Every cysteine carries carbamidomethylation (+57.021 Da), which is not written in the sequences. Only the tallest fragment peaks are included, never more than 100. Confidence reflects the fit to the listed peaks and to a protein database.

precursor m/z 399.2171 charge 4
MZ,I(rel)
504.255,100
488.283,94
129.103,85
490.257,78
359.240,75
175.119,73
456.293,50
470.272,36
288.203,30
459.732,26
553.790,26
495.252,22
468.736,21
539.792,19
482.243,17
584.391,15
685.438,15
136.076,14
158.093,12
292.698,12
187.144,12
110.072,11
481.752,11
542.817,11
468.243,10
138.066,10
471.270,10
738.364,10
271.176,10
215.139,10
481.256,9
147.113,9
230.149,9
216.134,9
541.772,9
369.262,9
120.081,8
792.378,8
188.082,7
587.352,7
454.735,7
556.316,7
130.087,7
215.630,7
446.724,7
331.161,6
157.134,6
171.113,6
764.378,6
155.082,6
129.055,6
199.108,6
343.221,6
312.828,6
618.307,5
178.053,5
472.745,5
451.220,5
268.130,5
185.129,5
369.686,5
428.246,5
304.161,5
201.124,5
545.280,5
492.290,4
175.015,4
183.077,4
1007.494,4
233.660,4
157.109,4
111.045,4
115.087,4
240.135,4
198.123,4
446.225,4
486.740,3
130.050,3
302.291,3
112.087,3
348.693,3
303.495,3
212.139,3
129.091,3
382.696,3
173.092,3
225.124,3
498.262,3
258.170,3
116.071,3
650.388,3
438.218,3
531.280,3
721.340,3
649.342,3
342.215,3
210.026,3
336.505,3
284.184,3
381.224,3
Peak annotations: 175.119 is y1; 288.203 is y2; 359.240 is y3; 488.283 is y4; 587.352 is y5; 216.134 is b2; 331.161 is b3; 738.364 is b6; 369.686 is b6 2+; 468.736 is b8 2+; 312.828 is b8 3+; 1007.494 is b9; 504.255 is b9 2+; 336.505 is b9 3+; 553.790 is b10 2+; 618.307 is b11 2+; 157.109 is y1-H2O; 158.093 is y1-NH3; 271.176 is y2-NH3; 342.215 is y3-NH3; 470.272 is y4-H2O; 198.123 is b2-H2O; 199.108 is b2-NH3; 721.340 is b6-NH3; 459.732 is b8-H2O 2+; 495.252 is b9-H2O 2+; 545.280 is b10-NH3 2+; 155.082 is int TA-H2O; 157.134 is int AL-CO; 171.113 is int AV; 173.092 is int TA; 185.129 is int AL; 110.072 is H immonium; 112.087 is R-NH3 immonium
Possible sequences:
* SKDNHRPTAVEALR - 98%
Theoretical neutral mass: 1592.8383 Da; Mass error: +0.6 ppm; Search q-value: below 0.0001; Measured neutral mass: 1592.839 Da; Order taken from the database: S1-K2, N4-R6, P7-T8

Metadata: The sample analysed here came from Ectocarpus siliculosus. The protease here was trypsin. Instrument used: Q Exactive HF-X. Fragmentation used: HCD.